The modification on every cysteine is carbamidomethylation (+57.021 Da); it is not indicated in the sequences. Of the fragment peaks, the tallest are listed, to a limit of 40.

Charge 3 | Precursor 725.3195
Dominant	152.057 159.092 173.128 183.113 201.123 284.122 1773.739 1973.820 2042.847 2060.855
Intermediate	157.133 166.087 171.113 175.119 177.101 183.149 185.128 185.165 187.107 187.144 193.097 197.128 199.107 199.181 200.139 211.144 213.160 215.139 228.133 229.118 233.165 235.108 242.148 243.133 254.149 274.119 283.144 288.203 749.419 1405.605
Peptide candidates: no peptide assigned
Observed mass: 2172.937 Da

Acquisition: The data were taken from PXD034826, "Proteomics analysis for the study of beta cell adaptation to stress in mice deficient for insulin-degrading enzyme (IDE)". The sample was sourced from Mus musculus. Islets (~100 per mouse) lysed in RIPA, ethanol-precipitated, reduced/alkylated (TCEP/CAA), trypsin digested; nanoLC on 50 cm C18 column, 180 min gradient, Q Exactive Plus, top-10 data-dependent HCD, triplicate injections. Sample details: strain: NOD; material: pancreatic islets. The proteins had been digested by trypsin. Multiply charged fragments may be listed at their singly charged m/z, since the data were charge-deconvoluted.